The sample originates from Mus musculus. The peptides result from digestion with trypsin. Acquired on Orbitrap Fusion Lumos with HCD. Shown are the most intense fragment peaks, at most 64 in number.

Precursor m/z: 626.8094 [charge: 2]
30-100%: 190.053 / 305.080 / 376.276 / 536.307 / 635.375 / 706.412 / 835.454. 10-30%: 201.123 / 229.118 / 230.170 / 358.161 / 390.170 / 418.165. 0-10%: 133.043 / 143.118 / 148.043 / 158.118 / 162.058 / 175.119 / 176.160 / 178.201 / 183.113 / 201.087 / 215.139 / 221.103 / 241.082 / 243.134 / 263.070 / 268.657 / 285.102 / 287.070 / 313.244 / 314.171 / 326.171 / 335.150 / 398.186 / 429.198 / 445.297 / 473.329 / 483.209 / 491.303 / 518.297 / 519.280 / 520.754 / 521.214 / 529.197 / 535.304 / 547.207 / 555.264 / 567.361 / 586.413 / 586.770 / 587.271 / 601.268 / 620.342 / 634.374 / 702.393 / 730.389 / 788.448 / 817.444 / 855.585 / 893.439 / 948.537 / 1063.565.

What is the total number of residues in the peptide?
It contains 8 residues.

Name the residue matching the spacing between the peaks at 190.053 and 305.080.
Difference 115.027, in line with aspartate (D) (residue mass 115.027).

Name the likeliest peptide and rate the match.
(ac)-M(ox)DLEAVC(cam)K(tmt)
Estimated confidence: very high, 99%

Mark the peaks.
376.276	y1
536.307	y2
635.375	y3
706.412	y4
835.454	y5
948.537	y6
1063.565	y7
190.053	b1
305.080	b2
418.165	b3
547.207	b4
518.297	y2-H2O
519.280	y2-NH3
817.444	y5-H2O
241.082	b2-CH4SO
287.070	b2-H2O
483.209	b4-CH4SO
529.197	b4-H2O
162.058	a1
390.170	a3
201.087	internal-EA
201.123	internal-DL-CO
215.139	internal-LE-CO
229.118	internal-DL
243.134	internal-LE
314.171	internal-LEA
358.161	internal-DLE
429.198	internal-DLEA
133.043	immonium C(cam)
230.170	whole tag

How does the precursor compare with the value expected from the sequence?
Theory gives m/z 626.8094; the error is then 0.0 ppm.

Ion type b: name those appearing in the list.
b1, b2, b3 and b4.